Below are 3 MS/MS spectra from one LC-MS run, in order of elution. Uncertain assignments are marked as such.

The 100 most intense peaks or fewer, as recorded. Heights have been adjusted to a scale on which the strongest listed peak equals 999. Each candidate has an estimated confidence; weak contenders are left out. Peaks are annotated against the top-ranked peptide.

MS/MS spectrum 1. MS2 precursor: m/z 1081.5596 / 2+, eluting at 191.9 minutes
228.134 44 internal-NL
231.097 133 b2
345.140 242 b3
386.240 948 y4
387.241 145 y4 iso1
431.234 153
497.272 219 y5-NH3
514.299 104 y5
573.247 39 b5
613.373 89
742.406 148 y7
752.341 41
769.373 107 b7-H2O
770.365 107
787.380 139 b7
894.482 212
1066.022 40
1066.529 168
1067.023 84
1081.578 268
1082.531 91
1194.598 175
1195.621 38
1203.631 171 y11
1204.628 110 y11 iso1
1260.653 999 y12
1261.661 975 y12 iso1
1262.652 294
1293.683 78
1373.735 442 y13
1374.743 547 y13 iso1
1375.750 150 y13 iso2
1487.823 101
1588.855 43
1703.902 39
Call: TENLDTLIGGQYLEVQPAAK at M+2 [0.70] / TENLDTLIGGQYIEVQPAAK at M+2 [0.25]

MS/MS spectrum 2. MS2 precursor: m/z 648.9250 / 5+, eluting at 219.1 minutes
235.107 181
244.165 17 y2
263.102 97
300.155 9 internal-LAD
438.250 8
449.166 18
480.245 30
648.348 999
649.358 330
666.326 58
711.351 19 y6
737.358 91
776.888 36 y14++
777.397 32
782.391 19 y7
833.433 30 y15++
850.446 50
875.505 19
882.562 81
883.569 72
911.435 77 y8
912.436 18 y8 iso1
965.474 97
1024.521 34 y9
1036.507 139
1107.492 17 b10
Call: SGEDEYKALNLADPALTDAQLIEAMAQHPK at M+1 [0.90]
Mods: none; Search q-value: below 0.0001; Residues whose order the peaks leave open: S1-N10, L11-A15, T17-L21, M25-H28, P29-K30

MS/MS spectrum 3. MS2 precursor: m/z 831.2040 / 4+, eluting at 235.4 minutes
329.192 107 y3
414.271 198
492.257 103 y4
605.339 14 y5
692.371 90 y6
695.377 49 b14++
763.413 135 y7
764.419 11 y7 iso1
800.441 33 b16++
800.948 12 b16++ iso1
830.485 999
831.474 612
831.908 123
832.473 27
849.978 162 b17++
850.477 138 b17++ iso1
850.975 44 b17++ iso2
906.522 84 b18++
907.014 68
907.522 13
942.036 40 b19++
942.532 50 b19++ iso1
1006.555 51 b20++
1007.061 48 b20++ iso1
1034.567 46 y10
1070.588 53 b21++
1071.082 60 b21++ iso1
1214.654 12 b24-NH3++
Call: IRVGSGGVMLPNHAPLVIAEQFGTLASLYPGR at M+1 [0.90]
Mods: none; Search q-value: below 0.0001; Residues whose order the peaks leave open: I1-A14, P15-L16, G23-L25, P30-R32

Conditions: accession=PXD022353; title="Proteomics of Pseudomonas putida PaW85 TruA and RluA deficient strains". This one is from Pseudomonas putida KT2440. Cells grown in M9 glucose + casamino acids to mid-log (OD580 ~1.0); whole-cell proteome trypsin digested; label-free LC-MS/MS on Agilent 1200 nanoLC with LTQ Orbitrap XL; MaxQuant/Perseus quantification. Recorded for this sample: strain: PaW85 (KT2440 isogenic); material: whole cells; genotype: truA deletion; medium: M9 glucose + casamino acids; time: mid-log phase. For digestion, trypsin was used. The mass spectrometer was LTQ Orbitrap XL.